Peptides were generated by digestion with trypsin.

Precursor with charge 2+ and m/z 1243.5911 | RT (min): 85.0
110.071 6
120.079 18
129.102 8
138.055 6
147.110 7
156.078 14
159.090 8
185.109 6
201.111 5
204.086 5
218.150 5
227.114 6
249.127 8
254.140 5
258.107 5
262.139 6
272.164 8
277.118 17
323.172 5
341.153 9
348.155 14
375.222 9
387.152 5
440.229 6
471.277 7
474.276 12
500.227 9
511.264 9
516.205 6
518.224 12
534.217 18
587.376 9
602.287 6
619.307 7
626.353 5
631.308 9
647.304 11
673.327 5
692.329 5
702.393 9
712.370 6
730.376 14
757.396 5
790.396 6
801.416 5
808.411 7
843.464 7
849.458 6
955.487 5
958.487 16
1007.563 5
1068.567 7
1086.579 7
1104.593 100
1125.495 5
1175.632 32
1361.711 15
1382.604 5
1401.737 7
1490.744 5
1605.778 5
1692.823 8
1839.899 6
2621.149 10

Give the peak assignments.
120.079 -> Imm-F, 129.102 -> y1-H2O, 147.110 -> y1, 159.090 -> Imm-W, 249.127 -> a2, 258.107 -> internal AAD, 262.139 -> y2, 277.118 -> b2, 348.155 -> b3, 375.222 -> y3, 387.152 -> internal EAAD, 516.205 -> b5-H2O, 518.224 -> internal PGTFD, 534.217 -> b5, 587.376 -> y5, 619.307 -> a6, 631.308 -> internal PGTFDI, 647.304 -> b6, 702.393 -> y6, 849.458 -> y7, 1086.579 -> y10-H2O, 1104.593 -> y10, 1125.495 -> b10, 1175.632 -> y11, 1361.711 -> y12, 1382.604 -> b12, 1490.744 -> y13, 1605.778 -> y14, 1692.823 -> y15, 1839.899 -> y16

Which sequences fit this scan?
FEAADIFSDEWAPGTFDIVLDK, 99%

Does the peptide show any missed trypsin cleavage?
No.

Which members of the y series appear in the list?
y1, y2, y3, y5, y6, y7, y10, y11, y12, y13, y14, y15 and y16.